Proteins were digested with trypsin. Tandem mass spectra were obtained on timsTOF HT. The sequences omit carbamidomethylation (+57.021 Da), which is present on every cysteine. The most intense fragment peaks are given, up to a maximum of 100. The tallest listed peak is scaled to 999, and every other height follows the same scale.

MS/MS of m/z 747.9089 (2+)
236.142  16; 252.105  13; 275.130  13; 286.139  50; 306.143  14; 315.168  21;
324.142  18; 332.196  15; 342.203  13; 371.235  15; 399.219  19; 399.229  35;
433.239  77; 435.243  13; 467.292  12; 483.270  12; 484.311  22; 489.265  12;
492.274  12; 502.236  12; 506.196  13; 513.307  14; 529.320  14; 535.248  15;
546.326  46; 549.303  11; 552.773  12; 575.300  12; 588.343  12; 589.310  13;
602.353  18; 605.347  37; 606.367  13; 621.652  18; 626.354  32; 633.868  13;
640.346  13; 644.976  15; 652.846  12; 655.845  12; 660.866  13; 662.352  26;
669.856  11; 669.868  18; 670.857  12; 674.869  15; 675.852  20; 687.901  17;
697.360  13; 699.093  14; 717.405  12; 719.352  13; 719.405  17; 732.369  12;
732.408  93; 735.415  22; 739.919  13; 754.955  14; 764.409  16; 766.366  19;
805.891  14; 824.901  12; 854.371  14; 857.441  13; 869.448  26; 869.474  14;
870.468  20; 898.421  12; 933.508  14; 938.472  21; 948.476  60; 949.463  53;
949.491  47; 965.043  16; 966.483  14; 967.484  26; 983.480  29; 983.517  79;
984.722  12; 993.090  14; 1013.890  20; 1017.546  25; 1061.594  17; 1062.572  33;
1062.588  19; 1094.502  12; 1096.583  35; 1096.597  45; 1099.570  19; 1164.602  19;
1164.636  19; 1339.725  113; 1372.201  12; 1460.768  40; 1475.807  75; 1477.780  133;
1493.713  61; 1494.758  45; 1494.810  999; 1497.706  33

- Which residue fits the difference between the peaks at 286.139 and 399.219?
  The spacing comes out at 113.080. That corresponds to leucine or isoleucine (L/I), residue mass 113.084.

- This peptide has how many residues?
  Residues: 13.

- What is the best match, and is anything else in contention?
  1. GVELLNHWLTNAK [0.99]

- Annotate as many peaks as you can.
  286.139  b3
315.168  y3-NH3
332.196  y3
399.219  b4
433.239  y4
435.243  y7^2
546.326  y5
605.347  y10^2
626.354  b6
660.866  y11-H2O^2
669.856  y11^2
719.405  y12^2
732.408  y6
869.474  y7
949.491  b8
966.483  y8-NH3
983.517  y8
1062.572  b9
1096.583  y9
1494.810  precursor